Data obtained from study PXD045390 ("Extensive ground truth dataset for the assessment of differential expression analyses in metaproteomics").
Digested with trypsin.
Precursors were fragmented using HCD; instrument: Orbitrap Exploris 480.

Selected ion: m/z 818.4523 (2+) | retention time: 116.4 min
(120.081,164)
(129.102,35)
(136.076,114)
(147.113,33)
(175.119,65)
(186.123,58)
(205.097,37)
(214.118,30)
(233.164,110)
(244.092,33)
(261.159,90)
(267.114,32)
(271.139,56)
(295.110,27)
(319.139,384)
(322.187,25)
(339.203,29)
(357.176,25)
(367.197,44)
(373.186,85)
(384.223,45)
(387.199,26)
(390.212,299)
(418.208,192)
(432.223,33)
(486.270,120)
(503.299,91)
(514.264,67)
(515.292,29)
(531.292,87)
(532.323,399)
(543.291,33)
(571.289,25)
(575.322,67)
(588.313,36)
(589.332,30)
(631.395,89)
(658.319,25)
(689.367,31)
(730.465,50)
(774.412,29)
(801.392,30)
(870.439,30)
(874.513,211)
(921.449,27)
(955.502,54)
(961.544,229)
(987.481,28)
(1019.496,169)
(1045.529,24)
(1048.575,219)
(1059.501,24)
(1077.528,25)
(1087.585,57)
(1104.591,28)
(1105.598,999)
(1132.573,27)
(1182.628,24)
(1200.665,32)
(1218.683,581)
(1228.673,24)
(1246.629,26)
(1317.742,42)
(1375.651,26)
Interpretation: FGNVLGSSGSVVPLFR - 90%
Mods: none
Intensity explained: 75%
Measured neutral mass: 1634.890 Da
Residues whose order the peaks leave open: F1-G2, G9-S10, P13-L14
Fragment annotation:
1105.60	y11
1218.68	y12
532.32	y4
319.14	b3
390.21	a4
961.54	y9
1048.58	y10
874.51	y8
418.21	b4
120.08	immonium F
503.30	a5
631.40	y5
531.29	b5
514.26	b5-NH3
175.12	y1
186.12	internal NV-CO
1087.59	y11-H2O
271.14	internal GNV
730.47	y6
384.22	internal GNVL
1317.74	y13
205.10	b2
588.31	b6
1200.67	y12-H2O
214.12	internal NV
801.39	b9-H2O
515.29	y4-NH3
987.48	b11-H2O
571.29	b6-NH3
322.19	y2
658.32	b7-NH3
Probably mixed in: FLENLGSWNPM[Oxidation]LAK, charge 2, m/z 818.41; its peaks: y1 147.11, b2 261.16, y5 575.32, y6 689.37, y9 1019.50, y10 1132.57, y11 1246.63